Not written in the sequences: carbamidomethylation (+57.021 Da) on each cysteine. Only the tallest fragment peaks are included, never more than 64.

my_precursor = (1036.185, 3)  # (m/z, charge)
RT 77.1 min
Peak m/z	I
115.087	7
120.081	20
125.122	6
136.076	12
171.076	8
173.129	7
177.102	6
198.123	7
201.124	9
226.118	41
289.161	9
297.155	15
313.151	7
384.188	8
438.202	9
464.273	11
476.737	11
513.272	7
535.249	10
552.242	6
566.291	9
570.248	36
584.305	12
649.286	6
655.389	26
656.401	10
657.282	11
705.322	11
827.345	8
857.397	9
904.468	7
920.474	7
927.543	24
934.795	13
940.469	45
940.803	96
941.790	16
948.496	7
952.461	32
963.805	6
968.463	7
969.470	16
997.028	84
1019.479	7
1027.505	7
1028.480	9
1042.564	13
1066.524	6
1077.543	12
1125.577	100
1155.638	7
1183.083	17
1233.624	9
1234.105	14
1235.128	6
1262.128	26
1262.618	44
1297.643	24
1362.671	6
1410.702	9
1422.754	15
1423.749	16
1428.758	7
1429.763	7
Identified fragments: 655.39 [y6] | 927.54 [y9 +GSK] | 464.27 [y9^2] | 1042.56 [y10 +D] | 1155.64 [y11 +L] | 1428.76 [y13 +CL] | 948.50 [y18^2] | 997.03 [y19^2 +P] | 1125.58 [y21^2 +PC] | 1183.08 [y22^2 +D] | 1233.62 [y23^2 +T] | 1262.13 [y24^2 +G] | 1297.64 [y25^2 +A] | 940.47 [y27^3 +PQ] | 201.12 [b2 +SL] | 513.27 [b5 +SPQ] | 584.31 [b6 +A] | 857.40 [b9 +GTD] | 566.29 [b6-H2O] | 173.13 [a2] | 297.16 [int(PQA)] | 313.15 [int(SPQ)] | 384.19 [int(SPQA)] | 940.80 [y27^3+i] | 1429.76 [y13+i]
Candidates:
#1 SLSPQAGTDPCPPEAAVCLLDGSKPVNLGR [very likely]
Modified residues: only the fixed ones
Monoisotopic mass: 3105.5223 Da
Explained intensity: 55%
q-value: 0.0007
Measured neutral mass: 3105.533 Da
Residues the ladder does not order: S1-L2, P4-Q5, P10-C11, P13-V17, C18-L19, G22-K24, P25-R30

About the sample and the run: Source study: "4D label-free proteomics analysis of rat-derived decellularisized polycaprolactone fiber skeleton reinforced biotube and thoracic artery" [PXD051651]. Sample from Rattus norvegicus. The digest was prepared with trypsin. Data were collected with HCD fragmentation on Orbitrap Fusion.